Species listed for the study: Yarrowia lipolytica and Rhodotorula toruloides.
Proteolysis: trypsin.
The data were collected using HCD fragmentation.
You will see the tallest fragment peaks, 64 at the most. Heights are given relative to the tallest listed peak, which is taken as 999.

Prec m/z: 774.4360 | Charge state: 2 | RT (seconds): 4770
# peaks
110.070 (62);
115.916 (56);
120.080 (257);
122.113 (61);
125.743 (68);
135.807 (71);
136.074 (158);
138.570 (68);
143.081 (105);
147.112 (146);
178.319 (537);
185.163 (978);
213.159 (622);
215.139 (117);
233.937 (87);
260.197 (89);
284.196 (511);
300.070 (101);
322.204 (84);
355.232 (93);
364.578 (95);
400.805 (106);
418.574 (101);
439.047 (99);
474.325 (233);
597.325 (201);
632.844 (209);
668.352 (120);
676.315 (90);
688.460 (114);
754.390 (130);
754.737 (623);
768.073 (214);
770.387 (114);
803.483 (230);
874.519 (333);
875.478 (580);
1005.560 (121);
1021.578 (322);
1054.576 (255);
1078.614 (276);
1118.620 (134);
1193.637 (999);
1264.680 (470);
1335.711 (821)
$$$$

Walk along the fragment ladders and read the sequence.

With m/z 774.4360 and charge 2+, the precursor has a neutral mass of 1546.857 Da.

In the y series, reading runs from the C-terminus and begins at water plus a proton (19.018):
y1 147.112: +128.094 = K
y2 260.197: +113.085 = L/I
y4 474.325: +214.128 = perhaps L/I + T (order unknown)
y6 688.460: +214.135 = perhaps L/I + T (order unknown)
y7 803.483: +115.023 = D
y8 874.519: +71.036 = A
y9 1021.578: +147.059 = F
y10 1078.614: +57.036 = G
y11 1193.637: +115.023 = perhaps D
y12 1264.680: +71.043 = A
y13 1335.711: +71.031 = A
MH+ - last y ion: 212.15 = perhaps L/I + V (order unknown)

The b ions, taken from the N-terminus, build up from a proton (1.007):
b2 213.159: +212.152 = perhaps L/I + V (order unknown)
b3 284.196: +71.037 = A
b4 355.232: +71.036 = A

These steps get as far as [212.152]AA[115.023]GFAD[214.135][214.128]LK, leaving the gaps open. Mass does not tell L from I, so L stands for either.

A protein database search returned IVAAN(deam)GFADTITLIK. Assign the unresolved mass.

Gap 212.152 -> IV (212.152)
Gap 115.023 -> N(deam) (115.027)
Gap 214.135 -> TI (214.132)
Gap 214.128 -> TL (214.132)
The peptide's calculated mass is 1546.861 Da.

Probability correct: 99%
Annotated peaks:
147.112 y1
260.197 y2
474.325 y4
688.460 y6
803.483 y7
874.519 y8
1021.578 y9
1078.614 y10
1193.637 y11
597.325 y11 2+
1264.680 y12
632.844 y12 2+
1335.711 y13
668.352 y13 2+
213.159 b2
284.196 b3
355.232 b4
185.163 a2
143.081 AA internal
215.139 TI internal
120.080 imm(F)